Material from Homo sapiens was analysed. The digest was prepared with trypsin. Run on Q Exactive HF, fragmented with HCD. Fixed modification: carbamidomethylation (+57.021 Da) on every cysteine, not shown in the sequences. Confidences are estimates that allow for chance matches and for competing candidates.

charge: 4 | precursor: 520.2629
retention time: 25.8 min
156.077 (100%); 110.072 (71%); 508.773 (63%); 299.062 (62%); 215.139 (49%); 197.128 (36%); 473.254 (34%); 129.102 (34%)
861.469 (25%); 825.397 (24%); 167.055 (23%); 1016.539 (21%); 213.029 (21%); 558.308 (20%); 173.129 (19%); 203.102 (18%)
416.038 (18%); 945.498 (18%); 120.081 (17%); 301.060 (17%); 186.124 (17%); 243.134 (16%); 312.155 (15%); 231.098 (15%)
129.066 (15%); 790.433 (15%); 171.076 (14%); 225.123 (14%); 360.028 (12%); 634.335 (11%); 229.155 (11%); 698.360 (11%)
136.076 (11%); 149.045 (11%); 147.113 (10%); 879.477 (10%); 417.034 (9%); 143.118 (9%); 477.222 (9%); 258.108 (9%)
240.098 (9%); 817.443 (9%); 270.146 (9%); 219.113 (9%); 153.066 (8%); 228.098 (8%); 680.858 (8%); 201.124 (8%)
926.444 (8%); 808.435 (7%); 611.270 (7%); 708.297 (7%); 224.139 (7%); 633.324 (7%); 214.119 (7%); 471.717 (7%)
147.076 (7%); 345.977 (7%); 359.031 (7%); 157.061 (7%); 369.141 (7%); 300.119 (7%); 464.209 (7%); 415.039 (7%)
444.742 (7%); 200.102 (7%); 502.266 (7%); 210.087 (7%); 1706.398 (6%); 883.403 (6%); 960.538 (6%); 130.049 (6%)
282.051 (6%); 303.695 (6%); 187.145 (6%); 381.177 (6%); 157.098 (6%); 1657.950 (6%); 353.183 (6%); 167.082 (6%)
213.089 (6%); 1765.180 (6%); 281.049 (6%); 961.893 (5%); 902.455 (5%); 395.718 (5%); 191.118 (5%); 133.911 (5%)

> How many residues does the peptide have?
21 residues.

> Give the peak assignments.
| m/z | ion |
|---|---|
| 156.077 | y1 |
| 477.222 | y4 |
| 633.324 | y5 |
| 817.443 | y7 |
| 444.742 | y8^2+ |
| 945.498 | y9 |
| 473.254 | y9^2+ |
| 1016.539 | y10 |
| 508.773 | y10^2+ |
| 558.308 | y11^2+ |
| 680.858 | y14^2+ |
| 243.134 | b2 |
| 225.123 | b2-18 |
| 312.155 | b3-18 |
| 215.139 | a2 |
| 200.102 | internal AGA |
| 240.098 | internal EAG-18 |
| 258.108 | internal EAG |
| 110.072 | Imm-H |

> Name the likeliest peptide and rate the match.
ELSSTEAGSTVAGAALRPSHH
Assignment confidence: 99%
Alternative assignments: none found

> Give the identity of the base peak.
What appears at m/z 156.077 is y1, namely the last residue (H), charge 1+.

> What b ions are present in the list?
b2.

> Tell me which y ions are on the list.
y1, y4, y5, y7, y8, y9, y10, y11 and y14.

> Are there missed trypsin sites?
None.